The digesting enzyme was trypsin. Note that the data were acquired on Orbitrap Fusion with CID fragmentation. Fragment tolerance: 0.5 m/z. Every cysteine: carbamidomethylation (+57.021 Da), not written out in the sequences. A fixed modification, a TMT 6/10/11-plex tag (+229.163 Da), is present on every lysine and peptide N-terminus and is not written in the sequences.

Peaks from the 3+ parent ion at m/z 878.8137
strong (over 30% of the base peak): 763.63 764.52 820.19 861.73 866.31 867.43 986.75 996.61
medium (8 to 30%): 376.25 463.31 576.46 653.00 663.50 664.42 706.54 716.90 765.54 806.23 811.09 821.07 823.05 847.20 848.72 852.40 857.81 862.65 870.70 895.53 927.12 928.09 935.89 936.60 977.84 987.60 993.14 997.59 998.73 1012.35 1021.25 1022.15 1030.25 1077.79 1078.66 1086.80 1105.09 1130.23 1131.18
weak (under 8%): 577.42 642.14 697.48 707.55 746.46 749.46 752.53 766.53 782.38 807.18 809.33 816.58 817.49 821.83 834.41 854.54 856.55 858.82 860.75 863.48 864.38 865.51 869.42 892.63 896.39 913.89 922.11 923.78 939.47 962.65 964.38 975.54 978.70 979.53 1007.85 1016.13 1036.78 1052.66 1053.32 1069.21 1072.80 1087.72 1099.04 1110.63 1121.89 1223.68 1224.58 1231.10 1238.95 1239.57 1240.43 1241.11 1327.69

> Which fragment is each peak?
376.25: y1 | 463.31: y2 | 576.46: y3 | 663.50: y4 | 764.52: y5 | 895.53: y6 | 996.61: y7 | 1223.68: y9 | 866.31: y14^2 | 817.49: b3 | 706.54: b9^2 | 763.63: b10^2 | 820.19: b11^2 | 870.70: b12^2 | 935.89: b13^2 | 986.75: b14^2 | 1030.25: b15^2 | 1086.80: b16^2 | 1130.23: b17^2 | 746.46: y5-H2O | 979.53: y7-NH3 | 811.09: b11-H2O^2 | 861.73: b12-H2O^2 | 927.12: b13-H2O^2 | 1021.25: b15-H2O^2 | 1077.79: b16-H2O^2 | 577.42: y3 13C | 664.42: y4 13C | 765.54: y5 13C | 896.39: y6 13C | 997.59: y7 13C | 1224.58: y9 13C

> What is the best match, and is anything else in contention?
- KETSFGSSENITMTSLSK - high

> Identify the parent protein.
Synergin gamma (SYNRG, Q9UMZ2), residues 929 to 946.

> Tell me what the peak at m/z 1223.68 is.
Peak at m/z 1223.68, assigned y9: the last 9 residues (NITMTSLSK), charge 1+.

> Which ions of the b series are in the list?
b3, b9, b10, b11, b12, b13, b14, b15, b16 and b17.

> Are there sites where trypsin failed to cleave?
Count: 1. Location: after K1.